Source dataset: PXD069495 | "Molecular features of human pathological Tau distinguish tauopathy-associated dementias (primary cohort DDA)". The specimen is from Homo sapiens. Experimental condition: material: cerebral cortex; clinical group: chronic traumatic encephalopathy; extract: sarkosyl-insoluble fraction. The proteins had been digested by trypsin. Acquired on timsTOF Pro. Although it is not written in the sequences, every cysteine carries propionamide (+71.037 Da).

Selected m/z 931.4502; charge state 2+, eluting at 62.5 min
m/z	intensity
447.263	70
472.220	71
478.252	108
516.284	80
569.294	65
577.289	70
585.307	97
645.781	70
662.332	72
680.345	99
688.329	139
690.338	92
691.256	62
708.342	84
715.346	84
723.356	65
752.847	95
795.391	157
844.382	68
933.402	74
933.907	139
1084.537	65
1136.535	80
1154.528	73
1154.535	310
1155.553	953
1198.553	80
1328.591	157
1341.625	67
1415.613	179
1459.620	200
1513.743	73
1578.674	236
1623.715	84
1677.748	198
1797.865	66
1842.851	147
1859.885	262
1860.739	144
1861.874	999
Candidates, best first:
  IAVYSCPFDGM[+15.9949]ITETK (90%)
Mods: oxidation on M11; Chemical formula: C82H128N18O27S2; Error: +11.8 ppm; Matched intensity: 46%; Cleavages seen: 7 of 15; Source protein: T-complex protein 1 subunit theta (CCT8, P50990); Residues: 239-254; Observed mass: 1860.886 Da; Order not fixed by the main ion series: I1-A2, P7-D9, G10-I12, T13-K16
Matched peaks: 447.263 b_4+ | 478.252 y_4+ | 516.284 b_5-H2O+ | 680.345 a_6+ | 690.338 b_6-H2O+ | 708.342 b_6+ | 795.391 y_7+ | 1136.535 y_10-H2O+ | 1154.535 y_10+ | 1328.591 y_11+ | 1415.613 y_12+ | 1578.674 y_13+ | 1677.748 y_14+ | 1861.874 parent+